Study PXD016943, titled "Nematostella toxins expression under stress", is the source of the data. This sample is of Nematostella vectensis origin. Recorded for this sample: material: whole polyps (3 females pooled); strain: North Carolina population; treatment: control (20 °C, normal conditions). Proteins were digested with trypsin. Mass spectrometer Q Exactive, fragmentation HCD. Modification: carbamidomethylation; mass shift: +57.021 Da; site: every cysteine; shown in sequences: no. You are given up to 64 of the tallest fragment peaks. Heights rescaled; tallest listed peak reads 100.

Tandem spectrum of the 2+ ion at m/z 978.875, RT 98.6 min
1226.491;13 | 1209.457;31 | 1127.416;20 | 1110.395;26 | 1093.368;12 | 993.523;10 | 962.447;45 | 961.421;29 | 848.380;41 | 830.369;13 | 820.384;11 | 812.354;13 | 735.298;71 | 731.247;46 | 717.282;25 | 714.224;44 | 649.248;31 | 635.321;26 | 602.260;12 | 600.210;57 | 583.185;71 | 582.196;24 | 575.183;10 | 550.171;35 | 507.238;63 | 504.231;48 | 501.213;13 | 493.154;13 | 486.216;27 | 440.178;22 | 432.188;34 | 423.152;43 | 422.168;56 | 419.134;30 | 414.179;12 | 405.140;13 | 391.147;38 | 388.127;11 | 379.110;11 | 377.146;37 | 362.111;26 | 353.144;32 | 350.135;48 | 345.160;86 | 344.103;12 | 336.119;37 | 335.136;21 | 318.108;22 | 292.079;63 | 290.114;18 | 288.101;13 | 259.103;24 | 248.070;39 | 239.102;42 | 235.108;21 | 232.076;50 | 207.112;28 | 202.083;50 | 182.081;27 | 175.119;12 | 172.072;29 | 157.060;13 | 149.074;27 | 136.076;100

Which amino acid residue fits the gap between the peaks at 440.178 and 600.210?
It works out to 160.032, which fits cysteine (C) with carbamidomethylation (residue mass 160.031).

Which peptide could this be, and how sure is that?
  YADANNCNGFVMCSNGY - almost certain

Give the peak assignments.
182.081: y_1, 239.102: y_2, 353.144: y_3, 440.178: y_4, 600.210: y_5, 731.247: y_6, 235.108: b_2, 350.135: b_3, 649.248: b_6, 1127.416: b_10, 1226.491: b_11, 335.136: y_3-H2O, 336.119: y_3-NH3, 422.168: y_4-H2O, 423.152: y_4-NH3, 582.196: y_5-H2O, 583.185: y_5-NH3, 714.224: y_6-NH3, 1110.395: b_10-NH3, 1209.457: b_11-NH3, 207.112: a_2, 172.072: NG internal, 202.083: SN internal, 248.070: CS internal, 259.103: SNG internal, 292.079: MC internal, 344.103: CSN-H2O internal, 362.111: CSN internal, 379.110: MCS internal, 391.147: VMC internal, 419.134: CSNG internal, 493.154: MCSN internal, 136.076: immonium Y